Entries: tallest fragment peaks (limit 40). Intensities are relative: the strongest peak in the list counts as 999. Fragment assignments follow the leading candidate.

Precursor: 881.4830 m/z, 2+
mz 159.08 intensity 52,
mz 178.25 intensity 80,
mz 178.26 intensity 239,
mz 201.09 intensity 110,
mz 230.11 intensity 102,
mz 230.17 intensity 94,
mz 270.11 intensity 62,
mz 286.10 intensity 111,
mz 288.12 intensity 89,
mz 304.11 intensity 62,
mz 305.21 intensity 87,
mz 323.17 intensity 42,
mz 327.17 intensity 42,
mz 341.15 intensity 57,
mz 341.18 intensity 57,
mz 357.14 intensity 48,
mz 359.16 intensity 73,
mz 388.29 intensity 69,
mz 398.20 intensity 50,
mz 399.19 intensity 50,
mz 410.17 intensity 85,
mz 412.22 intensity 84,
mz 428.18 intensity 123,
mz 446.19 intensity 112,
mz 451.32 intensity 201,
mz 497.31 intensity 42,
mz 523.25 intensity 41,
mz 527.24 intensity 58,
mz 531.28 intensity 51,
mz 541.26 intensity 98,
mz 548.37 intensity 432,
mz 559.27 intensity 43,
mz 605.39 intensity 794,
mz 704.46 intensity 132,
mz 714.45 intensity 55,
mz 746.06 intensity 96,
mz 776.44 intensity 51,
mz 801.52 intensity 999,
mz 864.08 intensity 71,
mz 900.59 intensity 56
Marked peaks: 451.32 = y(1) +K(+304.21); 548.37 = y(2) +P; 605.39 = y(3) +G; 704.46 = y(4) +V; 801.52 = y(5) +P; 900.59 = y(6) +V; 159.08 = b(2) +SA; 230.11 = b(3) +A; 359.16 = b(4) +E; 446.19 = b(5) +S; 559.27 = b(6) +I; 341.15 = b(4)-H2O; 428.18 = b(5)-H2O; 541.26 = b(6)-H2O; 531.28 = a(6); 201.09 = AE internal; 270.11 = AES-H2O internal; 286.10 = SES-H2O internal; 288.12 = AES internal; 304.11 = SES internal; 305.21 = intact tag
Assignment: SAAESISESVPVGPK(+304.21) - 0.99
Mods: a TMTpro tag on K15
Elemental formula: C70[13C]7H129N17[15N]2O27
Monoisotopic mass: 1760.9481 Da
Intensity explained: 74%
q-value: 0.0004
Protein match: Ubiquitin carboxyl-terminal hydrolase 5 (Usp5, P56399)
Protein positions: 779-793
Taxon: Mus musculus
Measured neutral mass: 1760.951 Da
Residues the ladder does not order: S1-A2, S7-S9

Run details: This sample is of Mus musculus origin. Sample details: material: heart. Digestion protease: trypsin. Measured on Orbitrap Fusion Lumos (HCD).